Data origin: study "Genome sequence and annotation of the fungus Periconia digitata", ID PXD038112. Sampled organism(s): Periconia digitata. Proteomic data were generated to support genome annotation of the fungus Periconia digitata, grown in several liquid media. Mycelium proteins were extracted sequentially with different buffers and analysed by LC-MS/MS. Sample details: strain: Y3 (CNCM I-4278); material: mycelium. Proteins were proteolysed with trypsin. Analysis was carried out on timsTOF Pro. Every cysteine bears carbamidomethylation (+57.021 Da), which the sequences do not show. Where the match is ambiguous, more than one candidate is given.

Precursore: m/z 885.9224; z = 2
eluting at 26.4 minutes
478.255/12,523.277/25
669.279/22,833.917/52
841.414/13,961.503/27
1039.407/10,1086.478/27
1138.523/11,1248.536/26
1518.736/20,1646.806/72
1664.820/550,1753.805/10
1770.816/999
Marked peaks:
  841.414 y_7
  1248.536 y_10
  1138.523 b_10
ID: [Gln->pyro-Glu]-QIGQLYEDAHTQQEK
Posterior probability: 0.60